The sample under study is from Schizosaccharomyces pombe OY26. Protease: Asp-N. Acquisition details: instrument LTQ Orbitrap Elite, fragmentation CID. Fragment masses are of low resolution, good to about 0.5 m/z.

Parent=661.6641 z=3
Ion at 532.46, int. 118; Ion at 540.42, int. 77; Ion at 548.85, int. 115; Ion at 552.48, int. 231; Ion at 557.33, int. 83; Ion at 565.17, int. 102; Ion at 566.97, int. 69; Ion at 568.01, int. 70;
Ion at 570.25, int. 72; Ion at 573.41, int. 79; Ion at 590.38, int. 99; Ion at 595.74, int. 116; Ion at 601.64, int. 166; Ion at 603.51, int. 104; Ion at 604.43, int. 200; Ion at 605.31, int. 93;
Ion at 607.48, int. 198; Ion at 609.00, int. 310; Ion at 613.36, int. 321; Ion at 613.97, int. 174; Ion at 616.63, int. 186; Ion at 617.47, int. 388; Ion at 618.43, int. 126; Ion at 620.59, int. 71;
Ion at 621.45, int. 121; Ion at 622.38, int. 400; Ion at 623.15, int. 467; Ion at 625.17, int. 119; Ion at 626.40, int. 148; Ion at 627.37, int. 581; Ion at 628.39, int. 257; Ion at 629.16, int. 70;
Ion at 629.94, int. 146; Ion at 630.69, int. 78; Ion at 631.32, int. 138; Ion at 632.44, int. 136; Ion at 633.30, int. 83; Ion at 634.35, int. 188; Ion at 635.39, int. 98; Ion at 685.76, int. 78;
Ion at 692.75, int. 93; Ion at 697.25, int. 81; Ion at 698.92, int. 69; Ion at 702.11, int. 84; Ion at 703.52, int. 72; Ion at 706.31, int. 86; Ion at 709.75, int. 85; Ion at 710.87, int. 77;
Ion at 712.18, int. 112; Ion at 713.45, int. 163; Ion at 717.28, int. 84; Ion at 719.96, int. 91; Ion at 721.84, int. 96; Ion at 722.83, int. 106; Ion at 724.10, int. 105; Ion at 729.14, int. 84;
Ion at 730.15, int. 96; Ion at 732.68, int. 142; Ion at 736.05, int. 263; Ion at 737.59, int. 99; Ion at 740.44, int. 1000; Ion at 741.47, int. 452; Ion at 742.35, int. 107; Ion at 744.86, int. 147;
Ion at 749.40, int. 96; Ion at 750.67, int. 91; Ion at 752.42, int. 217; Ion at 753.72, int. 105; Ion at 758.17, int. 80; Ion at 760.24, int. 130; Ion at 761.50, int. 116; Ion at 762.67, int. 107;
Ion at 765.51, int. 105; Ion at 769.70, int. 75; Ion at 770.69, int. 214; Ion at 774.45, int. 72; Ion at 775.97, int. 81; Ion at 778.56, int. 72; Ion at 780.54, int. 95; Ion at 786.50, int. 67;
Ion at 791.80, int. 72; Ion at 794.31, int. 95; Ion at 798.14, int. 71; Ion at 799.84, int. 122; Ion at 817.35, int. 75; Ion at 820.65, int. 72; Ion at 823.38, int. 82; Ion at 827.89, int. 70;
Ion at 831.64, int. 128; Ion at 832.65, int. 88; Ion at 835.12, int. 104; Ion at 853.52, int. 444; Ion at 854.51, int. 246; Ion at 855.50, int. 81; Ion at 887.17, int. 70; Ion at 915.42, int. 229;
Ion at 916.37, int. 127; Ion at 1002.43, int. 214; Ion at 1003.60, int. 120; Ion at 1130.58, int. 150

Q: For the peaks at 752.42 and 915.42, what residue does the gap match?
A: Here the gap is 163.00, a match for tyrosine (Y) with its residue mass of 163.06.

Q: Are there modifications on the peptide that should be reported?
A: None.

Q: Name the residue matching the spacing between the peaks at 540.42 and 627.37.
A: Delta = 86.95; match: serine (S) (residue mass 87.03).

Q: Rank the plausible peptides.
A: DTSREYYSKIISTRTY (very high, 99%)

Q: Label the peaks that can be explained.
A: y4 = 540.42; y5 +S = 627.37; y6 +I = 740.44; y7 +I = 853.52; b6 = 752.42; b7 +Y = 915.42; b8 +S = 1002.43; b9 +K = 1130.58; b10²⁺ +I = 622.38; b10-H2O²⁺ = 613.36; y5 isotope = 628.39; y6 isotope = 741.47; y7 isotope = 854.51; b7 isotope = 916.37; b8 isotope = 1003.60

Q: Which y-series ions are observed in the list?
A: y4, y5, y6 and y7.